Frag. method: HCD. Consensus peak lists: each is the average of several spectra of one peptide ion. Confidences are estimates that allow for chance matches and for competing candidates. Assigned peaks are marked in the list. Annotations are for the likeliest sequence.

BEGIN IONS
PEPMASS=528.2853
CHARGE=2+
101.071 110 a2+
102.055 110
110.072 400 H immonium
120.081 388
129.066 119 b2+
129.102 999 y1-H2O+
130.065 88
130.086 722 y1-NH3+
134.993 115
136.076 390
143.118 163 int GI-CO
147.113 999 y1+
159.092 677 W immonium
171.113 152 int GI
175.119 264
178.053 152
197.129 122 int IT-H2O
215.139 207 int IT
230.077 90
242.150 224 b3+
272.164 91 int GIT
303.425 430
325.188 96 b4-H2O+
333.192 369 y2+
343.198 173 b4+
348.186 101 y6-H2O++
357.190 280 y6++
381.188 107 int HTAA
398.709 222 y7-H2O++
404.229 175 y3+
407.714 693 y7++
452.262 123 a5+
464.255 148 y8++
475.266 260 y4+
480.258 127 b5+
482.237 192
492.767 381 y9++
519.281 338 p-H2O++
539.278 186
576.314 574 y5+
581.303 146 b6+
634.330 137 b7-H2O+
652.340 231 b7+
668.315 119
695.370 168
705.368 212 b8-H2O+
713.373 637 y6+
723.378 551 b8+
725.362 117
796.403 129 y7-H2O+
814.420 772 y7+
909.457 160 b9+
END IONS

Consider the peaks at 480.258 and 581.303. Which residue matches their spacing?
Here the gap is 101.045, a match for threonine (T) with its residue mass of 101.048.

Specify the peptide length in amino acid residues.
Residue count: 10.

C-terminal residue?
Lysine (K)

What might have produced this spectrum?
AGITHTAAWK
Confidence: 0.99

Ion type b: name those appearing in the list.
b2, b3, b4, b5, b6, b7, b8 and b9.